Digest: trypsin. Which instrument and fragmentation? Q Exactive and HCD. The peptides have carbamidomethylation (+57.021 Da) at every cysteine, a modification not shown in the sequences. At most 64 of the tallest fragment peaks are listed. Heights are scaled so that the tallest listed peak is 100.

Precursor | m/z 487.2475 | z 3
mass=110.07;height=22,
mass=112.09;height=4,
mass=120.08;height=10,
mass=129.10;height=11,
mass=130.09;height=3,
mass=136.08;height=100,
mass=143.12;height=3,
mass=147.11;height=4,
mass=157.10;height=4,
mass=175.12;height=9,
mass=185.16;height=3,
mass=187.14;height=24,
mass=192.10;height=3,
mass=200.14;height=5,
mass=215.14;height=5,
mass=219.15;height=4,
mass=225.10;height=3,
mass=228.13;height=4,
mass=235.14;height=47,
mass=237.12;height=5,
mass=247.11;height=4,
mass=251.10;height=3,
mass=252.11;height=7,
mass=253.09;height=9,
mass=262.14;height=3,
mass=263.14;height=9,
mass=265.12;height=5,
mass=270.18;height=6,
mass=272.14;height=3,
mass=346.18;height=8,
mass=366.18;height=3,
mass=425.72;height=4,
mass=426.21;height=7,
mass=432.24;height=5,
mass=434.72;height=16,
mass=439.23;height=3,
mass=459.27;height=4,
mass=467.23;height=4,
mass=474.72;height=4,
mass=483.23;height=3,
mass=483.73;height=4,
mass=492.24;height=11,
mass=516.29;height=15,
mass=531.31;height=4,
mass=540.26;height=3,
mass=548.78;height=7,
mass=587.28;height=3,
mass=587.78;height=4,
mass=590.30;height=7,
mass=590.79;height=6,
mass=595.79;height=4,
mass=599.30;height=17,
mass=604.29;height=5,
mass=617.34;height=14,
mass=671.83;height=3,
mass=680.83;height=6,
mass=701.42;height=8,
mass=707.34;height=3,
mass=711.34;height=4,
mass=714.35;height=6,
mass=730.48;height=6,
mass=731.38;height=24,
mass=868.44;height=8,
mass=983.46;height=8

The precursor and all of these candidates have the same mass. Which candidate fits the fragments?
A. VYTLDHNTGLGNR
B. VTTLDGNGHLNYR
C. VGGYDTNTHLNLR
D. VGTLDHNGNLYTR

Pick A, VYTLDHNTGLGNR. The b and y ion matches total 14 for A, 2 for B, 3 for C and 4 for D.

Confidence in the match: very strong
Ion assignments:
175.12  y1
346.18  y3
459.27  y4
516.29  y5
617.34  y6
731.38  y7
868.44  y8
434.72  y8(2+)
983.46  y9
492.24  y9(2+)
548.78  y10(2+)
599.30  y11(2+)
680.83  y12(2+)
263.14  b2
272.14  y2-17
714.35  y7-17
425.72  y8-18(2+)
426.21  y8-17(2+)
483.23  y9-18(2+)
483.73  y9-17(2+)
540.26  y10-17(2+)
590.30  y11-18(2+)
590.79  y11-17(2+)
671.83  y12-18(2+)
711.34  b6-18
235.14  a2
187.14  internal TL-28
215.14  internal TL
225.10  internal DH-28
228.13  internal GLG
237.12  internal YT-28
247.11  internal YT-18
252.11  internal HN
253.09  internal DH
265.12  internal YT
366.18  internal LDH
467.23  internal TLDH
110.07  immonium H
112.09  immonium R-17
136.08  immonium Y